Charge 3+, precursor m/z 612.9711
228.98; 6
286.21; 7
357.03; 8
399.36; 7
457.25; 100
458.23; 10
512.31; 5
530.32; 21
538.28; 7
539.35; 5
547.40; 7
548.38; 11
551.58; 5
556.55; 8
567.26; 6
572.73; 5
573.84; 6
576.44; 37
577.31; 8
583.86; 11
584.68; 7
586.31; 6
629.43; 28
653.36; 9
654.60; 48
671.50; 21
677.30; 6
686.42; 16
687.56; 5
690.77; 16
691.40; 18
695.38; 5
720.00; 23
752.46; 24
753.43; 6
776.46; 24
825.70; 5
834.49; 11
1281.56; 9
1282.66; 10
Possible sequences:
#1 DAVLMVGGPYYDVPQGR	99%
PTMs: none | Precursor mass error: +2.1 ppm | Explained intensity: 74% | Bond coverage: 9 of 16 | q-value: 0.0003 | Order taken from the database: D1-V3, G8-Y10, P14-R17
Peak annotations:
* 457.25 = y4
* 654.60 = y12++
* 576.44 = y10++
* 629.43 = b6
* 776.46 = y14++
* 720.00 = y13++
* 671.50 = y6
* 530.32 = b5
* 690.77 = b13++
* 686.42 = b7
* 834.49 = y7
* 583.86 = b11++
* 458.23 = y4 isotope
* 1281.56 = b12
* 653.36 = y6-H2O
* 556.55 = y5
* 399.36 = b4
* 538.28 = y5-H2O
* 286.21 = b3
* 567.26 = y10-H2O++
* 687.56 = b7 isotope
* 512.31 = b5-H2O

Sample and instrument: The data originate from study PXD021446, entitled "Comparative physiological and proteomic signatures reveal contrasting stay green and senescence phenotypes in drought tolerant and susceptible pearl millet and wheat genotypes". Species in the dataset: Triticum aestivum and [Pennisetum] glaucum subsp. monodii. Sample details: extract: total protein, SDS-PAGE pre-fractionated, in-gel tryptic digest. enzyme=trypsin. Fragmentation: CID; instrument: LTQ Orbitrap Elite. Fragment masses are of low resolution, good to about 0.5 m/z.